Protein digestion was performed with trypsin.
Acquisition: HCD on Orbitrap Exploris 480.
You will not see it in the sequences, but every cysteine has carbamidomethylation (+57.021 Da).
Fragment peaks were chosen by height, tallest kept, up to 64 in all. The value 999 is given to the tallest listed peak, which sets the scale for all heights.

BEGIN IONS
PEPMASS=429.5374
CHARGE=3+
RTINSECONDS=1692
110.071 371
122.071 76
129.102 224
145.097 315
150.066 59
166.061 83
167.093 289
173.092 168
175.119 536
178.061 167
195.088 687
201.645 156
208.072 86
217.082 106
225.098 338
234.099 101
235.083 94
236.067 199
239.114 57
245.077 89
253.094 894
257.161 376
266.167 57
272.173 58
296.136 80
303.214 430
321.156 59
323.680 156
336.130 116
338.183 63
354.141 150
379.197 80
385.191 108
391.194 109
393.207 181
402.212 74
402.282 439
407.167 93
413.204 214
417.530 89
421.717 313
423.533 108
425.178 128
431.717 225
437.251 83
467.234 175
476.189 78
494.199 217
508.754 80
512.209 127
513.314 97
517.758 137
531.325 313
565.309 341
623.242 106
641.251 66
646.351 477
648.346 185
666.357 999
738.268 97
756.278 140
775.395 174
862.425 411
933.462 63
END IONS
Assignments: y1 at 175.119, y2 at 303.214, y3 at 402.282, y3^2+ at 201.645, y4 at 531.325, y4^2+ at 266.167, y5 at 646.351, y5^2+ at 323.680, y6 at 775.395, y7 at 862.425, y7^2+ at 431.717, y8 at 933.462, y8^2+ at 467.234, y9^2+ at 517.758, y10^3+ at 391.194, b2 at 253.094, b3 at 354.141, b4 at 425.178, b5 at 512.209, b6 at 641.251, b7 at 756.278, y4-H2O at 513.314, y4-H2O^2+ at 257.161, y6-H2O^2+ at 379.197, y9-H2O^2+ at 508.754, b2-H2O at 235.083, b3-H2O at 336.130, b4-H2O at 407.167, b5-H2O at 494.199, b6-H2O at 623.242, b7-H2O at 738.268, a2 at 225.098, parent-H2O^3+ at 423.533, int. TA-CO at 145.097, int. TA at 173.092, int. SE at 217.082, int. HT at 239.114, int. ED at 245.077, Imm-H at 110.071
Peptide: DHTASEDEVKR
ID confidence: 0.99
Mods: none; Molecular formula: C51H83N17O22; Calculated monoisotopic mass: 1285.5899 Da; Explained intensity: 63%; Bond coverage: 10 of 10; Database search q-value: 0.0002; Precursor neutral mass: 1285.590 Da; Stretches of unproven order: none